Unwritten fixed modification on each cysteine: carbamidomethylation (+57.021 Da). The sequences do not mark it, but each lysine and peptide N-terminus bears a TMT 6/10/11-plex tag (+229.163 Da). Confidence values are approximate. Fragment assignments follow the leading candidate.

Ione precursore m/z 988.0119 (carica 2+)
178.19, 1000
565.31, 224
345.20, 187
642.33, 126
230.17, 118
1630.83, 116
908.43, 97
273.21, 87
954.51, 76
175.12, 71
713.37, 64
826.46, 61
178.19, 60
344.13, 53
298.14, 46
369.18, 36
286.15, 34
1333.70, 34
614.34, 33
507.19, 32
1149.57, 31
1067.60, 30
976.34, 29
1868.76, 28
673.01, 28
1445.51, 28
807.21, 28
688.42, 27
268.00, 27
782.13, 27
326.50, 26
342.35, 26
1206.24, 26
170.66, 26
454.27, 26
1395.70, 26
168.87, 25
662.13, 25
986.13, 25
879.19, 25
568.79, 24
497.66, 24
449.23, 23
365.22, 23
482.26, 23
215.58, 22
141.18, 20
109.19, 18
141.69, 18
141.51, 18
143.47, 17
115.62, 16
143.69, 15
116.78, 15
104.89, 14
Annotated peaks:
- 175.12: y1
- 565.31: y4
- 908.43: y7
- 1149.57: y9
- 1333.70: y11
- 1630.83: y14
- 345.20: b1
- 642.33: b4
- 713.37: b5
- 826.46: b6
- 954.51: b7
- 1067.60: b8
- 286.15: y2-NH3
- 298.14: internal PAE
- 344.13: internal PMD
- 369.18: internal PAEA
- 482.26: internal PAEAL
- 507.19: internal PMDY
- 230.17: cleaved tag
Likeliest peptide: DPAEALQLPMDYVQR
Reliability: 0.99
Modifications: only the fixed ones; Share of listed intensity explained: 43%; Observed mass: 1974.009 Da; Stretches of unproven order: P2-E4, P9-D11, Y12-Q14

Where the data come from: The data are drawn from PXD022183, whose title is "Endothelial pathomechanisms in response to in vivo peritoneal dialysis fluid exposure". The sample was sourced from Homo sapiens. Micro-dissected arteriolar rings lysed in urea/thiourea/CHAPS buffer, FASP tryptic digestion, TMT 10-plex labelling, pooled, high-pH reverse-phase offline fractionation, low-pH nano-LC-MS/MS with data-dependent top-15 HCD on Orbitrap. The digestion used trypsin. Spectra were recorded on Q Exactive using HCD fragmentation.